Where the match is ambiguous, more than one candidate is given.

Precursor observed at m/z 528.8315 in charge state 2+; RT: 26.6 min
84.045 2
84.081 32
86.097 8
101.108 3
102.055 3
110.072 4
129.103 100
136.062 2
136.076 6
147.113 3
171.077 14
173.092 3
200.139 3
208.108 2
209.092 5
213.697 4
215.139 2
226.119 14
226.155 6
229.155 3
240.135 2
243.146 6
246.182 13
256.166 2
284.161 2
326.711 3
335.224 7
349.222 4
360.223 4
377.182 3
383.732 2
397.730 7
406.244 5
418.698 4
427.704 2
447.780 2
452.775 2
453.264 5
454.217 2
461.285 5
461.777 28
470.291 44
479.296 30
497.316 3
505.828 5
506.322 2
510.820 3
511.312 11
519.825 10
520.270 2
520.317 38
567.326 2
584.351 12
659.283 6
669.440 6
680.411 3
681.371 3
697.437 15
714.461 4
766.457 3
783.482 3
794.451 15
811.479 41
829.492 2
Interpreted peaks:
* 84.045 = imm E-H2O
* 84.081 = imm K-NH3
* 86.097 = imm L/I
* 101.108 = a1
* 102.055 = imm E
* 229.155 = y2-NH3
* 243.146 = internal-NK
* 246.182 = y2
* 349.222 = b6²⁺
* 360.223 = y3
* 397.730 = b7-NH3²⁺
* 406.244 = b7²⁺
* 461.285 = b8-H2O²⁺
* 461.777 = b8-NH3²⁺
* 470.291 = b8²⁺
* 519.825 = precursor-H2O²⁺
* 520.317 = precursor-NH3²⁺
* 567.326 = b5-NH3
* 584.351 = b5
* 669.440 = a6
* 680.411 = b6-NH3
* 697.437 = b6
* 783.482 = a7
* 794.451 = b7-NH3
* 811.479 = b7
Proposed peptides:
* KLRGEINKV	0.99
Mods: none
Bonds covered: 4 of 8
Residues the ladder does not order: K1-E5

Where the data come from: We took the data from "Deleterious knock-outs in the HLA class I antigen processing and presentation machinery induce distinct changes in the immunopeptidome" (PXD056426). The specimen is from Homo sapiens. The sample: strain: HAP1; material: cultured cells; extract: HLA class I immunopeptides (W6/32 immunoprecipitation). Prep note: protease digestion skipped. The instrument in this experiment was Q Exactive HF; ions were fragmented by HCD.